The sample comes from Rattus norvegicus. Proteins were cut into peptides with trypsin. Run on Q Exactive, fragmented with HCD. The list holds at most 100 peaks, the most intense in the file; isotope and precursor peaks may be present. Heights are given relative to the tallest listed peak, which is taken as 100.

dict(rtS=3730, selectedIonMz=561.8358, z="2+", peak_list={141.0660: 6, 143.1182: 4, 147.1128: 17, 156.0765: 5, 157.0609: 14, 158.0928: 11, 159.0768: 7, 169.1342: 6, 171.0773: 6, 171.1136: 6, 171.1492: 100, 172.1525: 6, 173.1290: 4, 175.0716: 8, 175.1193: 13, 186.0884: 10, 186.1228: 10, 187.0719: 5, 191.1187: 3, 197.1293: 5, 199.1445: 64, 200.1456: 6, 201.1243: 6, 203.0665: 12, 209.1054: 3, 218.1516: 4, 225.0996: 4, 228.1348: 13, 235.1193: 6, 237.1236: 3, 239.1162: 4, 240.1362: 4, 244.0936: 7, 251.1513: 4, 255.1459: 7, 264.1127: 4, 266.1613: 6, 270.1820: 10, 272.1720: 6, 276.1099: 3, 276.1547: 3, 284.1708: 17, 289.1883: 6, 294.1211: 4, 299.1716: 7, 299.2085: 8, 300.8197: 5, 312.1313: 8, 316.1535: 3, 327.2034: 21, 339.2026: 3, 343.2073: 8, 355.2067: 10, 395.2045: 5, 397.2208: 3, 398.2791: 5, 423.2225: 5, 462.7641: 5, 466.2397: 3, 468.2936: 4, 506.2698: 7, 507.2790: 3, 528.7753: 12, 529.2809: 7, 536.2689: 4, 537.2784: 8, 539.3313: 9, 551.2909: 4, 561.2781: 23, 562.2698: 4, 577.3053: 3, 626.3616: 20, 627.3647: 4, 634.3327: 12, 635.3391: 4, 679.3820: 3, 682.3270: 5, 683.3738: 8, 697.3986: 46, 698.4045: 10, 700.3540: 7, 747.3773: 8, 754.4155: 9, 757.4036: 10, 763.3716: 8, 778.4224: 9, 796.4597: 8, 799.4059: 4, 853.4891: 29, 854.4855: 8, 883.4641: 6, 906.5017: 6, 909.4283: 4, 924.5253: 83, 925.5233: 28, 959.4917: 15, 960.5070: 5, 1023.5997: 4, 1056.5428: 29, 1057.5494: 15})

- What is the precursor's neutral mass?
  Multiplying (m/z − 1.00728) by 2 gives a neutral mass of 1121.657 Da.

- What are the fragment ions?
  int. AS-H2O at 141.0660, int. VA-CO at 143.1182, y1 at 147.1128, int. AS at 159.0768, int. VA at 171.1136, a2 at 171.1492, a2 13C at 172.1525, b2 at 199.1445, b2 13C at 200.1456, int. AH at 209.1054, int. VAG at 228.1348, y2-H2O at 266.1613, b3 at 270.1820, y2 at 284.1708, int. AGVA at 299.1716, a4 at 299.2085, b4 at 327.2034, y3 at 355.2067, y10++ at 462.7641, y4 at 468.2936, y5 at 539.3313, y6 at 626.3616, y6 13C at 627.3647, y7-H2O at 679.3820, y7 at 697.3986, y7 13C at 698.4045, y8 at 796.4597, y9 at 853.4891, y9 13C at 854.4855, y10 at 924.5253, y10 13C at 925.5233, y11 at 1023.5997

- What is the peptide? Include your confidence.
  * VVAGVASALAHK [0.99]

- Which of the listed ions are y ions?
  y1, y2, y3, y4, y5, y6, y7, y8, y9, y10 and y11.

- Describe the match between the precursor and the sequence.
  The mass error is +1.2 ppm, as the calculated m/z is 561.8351.

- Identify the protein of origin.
  Hemoglobin subunit beta-2 (P11517), residues 134 to 145 (not unique: other genes encoding it, 4).